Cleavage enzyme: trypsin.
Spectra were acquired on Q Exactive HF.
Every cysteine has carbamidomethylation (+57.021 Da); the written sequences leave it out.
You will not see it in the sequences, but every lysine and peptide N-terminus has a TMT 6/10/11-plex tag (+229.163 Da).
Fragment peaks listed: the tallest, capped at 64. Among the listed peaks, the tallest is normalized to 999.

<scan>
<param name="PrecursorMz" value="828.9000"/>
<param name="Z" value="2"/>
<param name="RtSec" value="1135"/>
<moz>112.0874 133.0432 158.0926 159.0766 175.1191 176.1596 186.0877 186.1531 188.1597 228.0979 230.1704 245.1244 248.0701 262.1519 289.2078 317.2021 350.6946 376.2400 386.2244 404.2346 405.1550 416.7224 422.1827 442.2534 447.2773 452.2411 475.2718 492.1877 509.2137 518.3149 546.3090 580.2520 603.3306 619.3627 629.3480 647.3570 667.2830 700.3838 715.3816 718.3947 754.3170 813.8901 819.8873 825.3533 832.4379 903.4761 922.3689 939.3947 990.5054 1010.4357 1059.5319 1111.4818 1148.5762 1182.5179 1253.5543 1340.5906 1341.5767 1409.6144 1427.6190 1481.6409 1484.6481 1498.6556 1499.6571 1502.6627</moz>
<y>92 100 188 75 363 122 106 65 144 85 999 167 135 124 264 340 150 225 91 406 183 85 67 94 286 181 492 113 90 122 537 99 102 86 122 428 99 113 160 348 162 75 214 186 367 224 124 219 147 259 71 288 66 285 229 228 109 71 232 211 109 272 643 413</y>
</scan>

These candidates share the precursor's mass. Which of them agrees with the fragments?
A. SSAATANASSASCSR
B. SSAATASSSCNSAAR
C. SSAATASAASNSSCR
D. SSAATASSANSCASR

Select A (SSAATANASSASCSR). Match counts for b and y ions: 24 for A, 13 for B, 16 for C and 15 for D.

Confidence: 0.99
Fragment annotation: 112.09 immonium R-NH3, 133.04 immonium C(cam), 158.09 y1-NH3+, 159.08 int SA, 175.12 y1+, 186.09 int AN, 230.17 intact tag, 245.12 y2-NH3+, 248.07 int SC, 262.15 y2+, 289.21 a1+, 317.20 b1+, 376.24 a2+, 386.22 b2-H2O+, 404.23 b2+, 405.16 y3-NH3+, 422.18 y3+, 447.28 a3+, 475.27 b3+, 492.19 y4-NH3+, 509.21 y4+, 518.31 a4+, 546.31 b4+, 580.25 y5+, 619.36 a5+, 629.35 b5-H2O+, 647.36 b5+, 667.28 y6+, 700.38 b6-H2O+, 718.39 b6+, 754.32 y7+, 819.89 precursor-H2O++, 825.35 y8+, 832.44 b7+, 903.48 b8+, 922.37 y9-NH3+, 939.39 y9+, 990.51 b9+, 1010.44 y10+, 1059.53 b10-H2O+, 1111.48 y11+, 1148.58 b11+, 1182.52 y12+, 1253.55 y13+, 1340.59 y14+